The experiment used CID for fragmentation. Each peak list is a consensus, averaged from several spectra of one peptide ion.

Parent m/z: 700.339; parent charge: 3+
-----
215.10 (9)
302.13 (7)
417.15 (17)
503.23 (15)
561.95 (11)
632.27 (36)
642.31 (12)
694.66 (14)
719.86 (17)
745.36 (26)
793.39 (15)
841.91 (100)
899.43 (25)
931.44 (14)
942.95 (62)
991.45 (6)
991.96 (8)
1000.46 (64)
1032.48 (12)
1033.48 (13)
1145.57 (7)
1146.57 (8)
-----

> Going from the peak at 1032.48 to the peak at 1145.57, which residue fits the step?
Spacing 113.09 -> leucine or isoleucine (L/I), residue mass 113.08.

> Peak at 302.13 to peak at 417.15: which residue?
Observed difference: 115.02. Matching residue: aspartate (D). Residue mass: 115.03.

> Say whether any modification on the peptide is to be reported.
Yes. Mods: carbamidomethylation on C16.

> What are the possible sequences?
VDSDPFGVHLTWLEAC[+57.0215]PR
Conf.: very high, 99%

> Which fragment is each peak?
215.10: b2
302.13: b3
417.15: b4
503.23: y4
632.27: y5
719.86: y12^2+
745.36: y6
793.39: y13^2+
841.91: y14^2+
899.43: y15^2+
931.44: y7
942.95: y16^2+
991.45: y17-H2O^2+
991.96: y17-H2O^2+ 13C
1000.46: y17^2+
1032.48: y8
1033.48: y8 13C
1145.57: y9
1146.57: y9 13C